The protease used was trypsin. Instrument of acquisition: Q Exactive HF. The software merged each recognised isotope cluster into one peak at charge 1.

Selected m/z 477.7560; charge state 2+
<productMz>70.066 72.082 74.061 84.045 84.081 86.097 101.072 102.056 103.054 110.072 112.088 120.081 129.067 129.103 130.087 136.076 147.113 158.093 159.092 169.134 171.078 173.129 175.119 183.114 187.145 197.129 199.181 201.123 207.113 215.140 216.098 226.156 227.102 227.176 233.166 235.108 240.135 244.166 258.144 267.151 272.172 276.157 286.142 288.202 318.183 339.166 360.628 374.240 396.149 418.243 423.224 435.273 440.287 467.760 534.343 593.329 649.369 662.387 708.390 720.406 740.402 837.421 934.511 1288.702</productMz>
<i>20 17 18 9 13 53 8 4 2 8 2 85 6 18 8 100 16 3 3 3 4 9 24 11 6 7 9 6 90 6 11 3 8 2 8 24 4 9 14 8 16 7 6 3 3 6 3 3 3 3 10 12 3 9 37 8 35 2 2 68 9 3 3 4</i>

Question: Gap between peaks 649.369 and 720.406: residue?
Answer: Gap 71.037: alanine (A), residue mass 71.037.

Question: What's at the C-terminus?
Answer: R, that is, arginine.

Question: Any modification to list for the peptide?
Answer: Negative.

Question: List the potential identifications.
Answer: AYADVFIR
Conf.: firm

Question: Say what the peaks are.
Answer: 136.076 -> imm(Y), 207.113 -> a(2), 120.081 -> imm(F), 720.406 -> y(6), 86.097 -> imm(L/I), 534.343 -> y(4), 649.369 -> y(5), 175.119 -> y(1), 235.108 -> b(2), 72.082 -> imm(V), 435.273 -> y(3), 286.142 -> int(ADV), 418.243 -> y(3)-NH3, 288.202 -> y(2), 158.093 -> y(1)-NH3, 112.088 -> imm(R-NH3)

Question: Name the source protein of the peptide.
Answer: Uncharacterized protein (SMACR_06210, A0A8S8ZUS9), residues 105 to 112.

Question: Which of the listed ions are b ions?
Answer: b2.

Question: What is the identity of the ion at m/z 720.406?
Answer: Identity of m/z 720.406: y(6) - the last 6 residues (ADVFIR), charge 1+.